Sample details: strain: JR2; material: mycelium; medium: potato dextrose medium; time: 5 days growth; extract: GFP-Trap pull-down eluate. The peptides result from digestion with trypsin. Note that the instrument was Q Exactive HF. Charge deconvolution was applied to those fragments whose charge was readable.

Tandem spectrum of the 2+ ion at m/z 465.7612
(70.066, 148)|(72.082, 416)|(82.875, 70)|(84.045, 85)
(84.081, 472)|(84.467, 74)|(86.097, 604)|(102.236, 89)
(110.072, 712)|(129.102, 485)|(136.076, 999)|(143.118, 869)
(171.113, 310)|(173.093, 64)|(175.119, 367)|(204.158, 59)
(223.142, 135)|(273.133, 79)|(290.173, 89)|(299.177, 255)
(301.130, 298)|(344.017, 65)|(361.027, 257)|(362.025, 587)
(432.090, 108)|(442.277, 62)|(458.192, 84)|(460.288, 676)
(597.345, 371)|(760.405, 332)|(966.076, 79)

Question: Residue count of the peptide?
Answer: It contains 8 residues.

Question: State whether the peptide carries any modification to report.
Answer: No, none.

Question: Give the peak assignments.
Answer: immonium V at 72.082 | immonium L/I at 86.097 | immonium H at 110.072 | immonium Y at 136.076 | a2 at 143.118 | b2 at 171.113 | TA internal at 173.093 | y1 at 175.119 | YH-CO internal at 273.133 | y5-H2O(2+) at 290.173 | y5(2+) at 299.177 | YH internal at 301.130 | y4-H2O at 442.277 | y4 at 460.288 | y5 at 597.345 | y6 at 760.405

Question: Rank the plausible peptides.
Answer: AVYHTALR
Assignment confidence: very strong, 98%

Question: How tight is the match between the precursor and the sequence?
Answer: Referenced to the computed m/z of 465.7614, the error is -0.5 ppm.

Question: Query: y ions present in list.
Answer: y1, y4, y5 and y6.